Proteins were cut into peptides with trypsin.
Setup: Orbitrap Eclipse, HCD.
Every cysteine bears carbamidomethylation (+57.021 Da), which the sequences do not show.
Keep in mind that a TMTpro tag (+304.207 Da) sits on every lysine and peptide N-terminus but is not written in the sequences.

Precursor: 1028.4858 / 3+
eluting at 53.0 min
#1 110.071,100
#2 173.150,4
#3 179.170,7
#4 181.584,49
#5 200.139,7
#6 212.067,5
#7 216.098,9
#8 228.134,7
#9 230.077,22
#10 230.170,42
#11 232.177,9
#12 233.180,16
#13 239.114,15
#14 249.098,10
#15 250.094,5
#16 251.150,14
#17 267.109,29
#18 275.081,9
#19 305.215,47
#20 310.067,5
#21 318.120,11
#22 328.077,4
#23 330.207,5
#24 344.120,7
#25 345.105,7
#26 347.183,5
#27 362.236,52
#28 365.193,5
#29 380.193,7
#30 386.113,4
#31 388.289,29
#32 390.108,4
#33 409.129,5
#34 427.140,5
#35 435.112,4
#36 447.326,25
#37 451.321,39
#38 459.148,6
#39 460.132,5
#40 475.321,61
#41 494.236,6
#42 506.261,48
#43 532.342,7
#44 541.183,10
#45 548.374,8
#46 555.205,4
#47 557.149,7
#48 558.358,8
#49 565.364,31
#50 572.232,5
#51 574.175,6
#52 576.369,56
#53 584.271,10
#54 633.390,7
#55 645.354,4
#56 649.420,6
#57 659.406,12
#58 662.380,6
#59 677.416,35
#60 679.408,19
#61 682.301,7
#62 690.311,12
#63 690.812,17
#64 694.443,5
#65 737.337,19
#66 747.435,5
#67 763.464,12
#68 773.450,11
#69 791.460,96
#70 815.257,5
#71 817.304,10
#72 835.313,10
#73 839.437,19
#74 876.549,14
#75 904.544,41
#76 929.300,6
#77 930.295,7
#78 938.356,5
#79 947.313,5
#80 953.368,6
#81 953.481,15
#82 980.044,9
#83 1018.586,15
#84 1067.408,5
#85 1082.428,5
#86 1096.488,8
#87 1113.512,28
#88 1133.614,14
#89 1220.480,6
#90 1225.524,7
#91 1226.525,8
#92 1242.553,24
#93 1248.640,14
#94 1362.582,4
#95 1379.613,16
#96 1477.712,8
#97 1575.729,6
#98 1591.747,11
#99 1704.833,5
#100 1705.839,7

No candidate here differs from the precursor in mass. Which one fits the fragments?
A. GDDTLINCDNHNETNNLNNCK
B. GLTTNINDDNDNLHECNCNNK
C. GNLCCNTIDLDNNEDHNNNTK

Candidate B. Ion matches (b and y): 3 for A, 21 for B and 2 for C.

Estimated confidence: confident, 99%
Matched peaks:
110.071 → immonium H
200.139 → int(NI-CO)
216.098 → int(TN)
228.134 → int(NI)
230.077 → int(ND)
239.114 → int(HE-CO)
249.098 → int(HE-H2O)
251.150 → int(LH)
267.109 → int(HE)
275.081 → int(CN)
305.215 → tag ion
344.120 → int(NDN)
345.105 → int(NDD)
362.236 → b1
365.193 → int(NLH)
380.193 → int(LHE)
409.129 → int(HEC-H2O)
427.140 → int(HEC)
435.112 → int(CNC)
447.326 → a2
451.321 → y1
459.148 → int(NDDN)
460.132 → int(DDND)
475.321 → b2
494.236 → int(NLHE)
541.183 → int(HECN)
548.374 → a3
558.358 → b3-H2O
565.364 → y2
576.369 → b3
649.420 → a4
659.406 → b4-H2O
662.380 → y3-NH3
677.416 → b4
679.408 → y3
690.311 → y8++
690.812 → y8++ iso1
763.464 → a5
773.450 → b5-H2O
791.460 → b5
839.437 → y4
876.549 → a6
904.544 → b6
953.481 → y5
1018.586 → b7
1096.488 → y6-NH3
1113.512 → y6
1133.614 → b8
1225.524 → y7-NH3
1226.525 → y7-NH3 iso1
1242.553 → y7
1248.640 → b9
1362.582 → y8-NH3
1379.613 → y8
1477.712 → b11
1591.747 → b12
1704.833 → b13
1705.839 → b13 iso1